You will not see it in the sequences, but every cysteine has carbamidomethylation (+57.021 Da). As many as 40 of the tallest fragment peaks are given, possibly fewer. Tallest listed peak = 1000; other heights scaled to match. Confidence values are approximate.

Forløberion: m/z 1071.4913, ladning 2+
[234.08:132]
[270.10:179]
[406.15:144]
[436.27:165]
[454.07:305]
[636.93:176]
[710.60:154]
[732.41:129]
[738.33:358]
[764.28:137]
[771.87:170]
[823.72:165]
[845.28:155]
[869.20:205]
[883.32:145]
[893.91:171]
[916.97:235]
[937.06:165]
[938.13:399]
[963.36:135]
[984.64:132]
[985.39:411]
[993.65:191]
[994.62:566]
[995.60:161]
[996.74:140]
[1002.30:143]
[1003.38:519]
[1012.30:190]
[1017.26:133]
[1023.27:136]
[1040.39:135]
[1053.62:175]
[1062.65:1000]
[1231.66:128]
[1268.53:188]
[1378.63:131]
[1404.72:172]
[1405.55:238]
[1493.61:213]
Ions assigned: 270.10 -> y2; 406.15 -> y3; 436.27 -> b4-H2O; 454.07 -> b4; 738.33 -> b6; 764.28 -> y6; 937.06 -> b15(2+); 938.13 -> y15(2+); 985.39 -> b8-H2O or b16-H2O(2+); 994.62 -> b16(2+) or y16-H2O(2+); 1003.38 -> b8 or y16(2+); 1062.65 -> precursor-H2O(2+); 1268.53 -> y10; 1378.63 -> b11; 1404.72 -> y11; 1493.61 -> b12
Ranking:
1. K[+8.0142]MADFHK[+8.0142]EEMDDQDK[+8.0142]DK[+8.0142] [very strong, 99%]
Mods: a heavy SILAC label on K1, a heavy SILAC label on K7, a heavy SILAC label on K15 and a heavy SILAC label on K17 | Elemental formula: C63[13C]24H136N16[15N]8O33S2 | Cleavages seen: 8 of 16 | Taxon: Homo sapiens | Observed mass: 2140.968 Da

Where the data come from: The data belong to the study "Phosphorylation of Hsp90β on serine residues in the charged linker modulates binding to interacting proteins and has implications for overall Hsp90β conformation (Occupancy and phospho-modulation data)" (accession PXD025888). Organism of origin: Homo sapiens. The mass spectrometer was Orbitrap Fusion. MS2 resolution: low (0.5 m/z tolerance).